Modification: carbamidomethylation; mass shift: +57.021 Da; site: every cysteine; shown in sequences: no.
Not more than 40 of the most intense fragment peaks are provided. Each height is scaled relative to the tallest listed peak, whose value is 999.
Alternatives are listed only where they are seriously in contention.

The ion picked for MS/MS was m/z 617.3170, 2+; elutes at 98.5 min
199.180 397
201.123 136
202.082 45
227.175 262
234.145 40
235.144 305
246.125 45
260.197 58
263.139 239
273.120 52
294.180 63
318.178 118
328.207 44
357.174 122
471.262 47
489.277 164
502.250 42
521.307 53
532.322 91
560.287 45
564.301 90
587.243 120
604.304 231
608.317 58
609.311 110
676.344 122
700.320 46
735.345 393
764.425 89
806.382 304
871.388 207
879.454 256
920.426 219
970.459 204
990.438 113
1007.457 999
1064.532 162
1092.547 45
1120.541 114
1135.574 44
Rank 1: LLSNAMDNTVR
Estimated probability: 0.99
Modifications: none | Molecular formula: C50H88N16O18S | Calculated monoisotopic mass: 1232.6183 Da | Taxon: Homo sapiens | Order taken from the database: N8-R11
What each peak is: 1007.46 y9; 199.18 a2; 735.35 y6; 806.38 y7; 227.18 b2; 604.30 y5; 920.43 y8; 489.28 y4; 201.12 LS internal; 1120.54 y10; 990.44 y9-NH3; 608.32 p-H2O++; 273.12 SNA internal; 471.26 y4-H2O; 202.08 SN internal

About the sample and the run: The sample was prepared from Homo sapiens. Sample conditions: material: cell lysate tryptic digest; method: 1D RP UHPLC-MS/MS, 600 min gradient. Ions fragmented via HCD.